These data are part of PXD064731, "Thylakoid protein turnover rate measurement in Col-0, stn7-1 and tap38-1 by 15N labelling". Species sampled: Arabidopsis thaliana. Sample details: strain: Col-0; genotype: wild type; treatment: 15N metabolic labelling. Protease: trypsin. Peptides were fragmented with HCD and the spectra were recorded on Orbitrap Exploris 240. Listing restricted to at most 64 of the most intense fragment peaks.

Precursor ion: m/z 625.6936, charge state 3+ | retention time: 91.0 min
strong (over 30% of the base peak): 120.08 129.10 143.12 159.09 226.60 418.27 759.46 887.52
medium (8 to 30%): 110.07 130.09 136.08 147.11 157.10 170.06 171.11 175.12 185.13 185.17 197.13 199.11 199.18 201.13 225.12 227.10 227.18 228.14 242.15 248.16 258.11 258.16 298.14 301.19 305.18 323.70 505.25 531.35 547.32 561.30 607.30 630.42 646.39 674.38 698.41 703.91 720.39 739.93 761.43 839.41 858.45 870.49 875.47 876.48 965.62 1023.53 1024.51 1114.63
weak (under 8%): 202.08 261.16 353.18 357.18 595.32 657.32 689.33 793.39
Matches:
* GLKDFLSNLQEVILGTK: 0.99
Monoisotopic mass: 1874.0513 Da | Error: +4.1 ppm | Explained intensity: 57% | Bond coverage: 12 of 16 | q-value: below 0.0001 | Order not fixed by the main ion series: G1-L2, K3-F5, S7-N8
Peak annotations: 120.08 -> imm. F | 129.10 -> y1-H2O | 130.09 -> y1-NH3 | 143.12 -> a2 | 147.11 -> y1 | 171.11 -> b2 | 199.11 -> b4-NH3^2+ | 199.18 -> internal IL-CO | 201.13 -> y4-NH3^2+ | 202.08 -> internal SN | 227.18 -> internal IL | 228.14 -> internal NL | 242.15 -> internal LQ | 248.16 -> y2 | 258.11 -> internal QE | 261.16 -> internal FL | 305.18 -> y3 | 357.18 -> internal QEV | 418.27 -> y4 | 531.35 -> y5 | 561.30 -> b5 | 630.42 -> y6 | 646.39 -> a6 | 674.38 -> b6 | 720.39 -> b13-H2O^2+ | 759.46 -> y7 | 858.45 -> b8-NH3 | 870.49 -> y8-NH3 | 875.47 -> b8 | 887.52 -> y8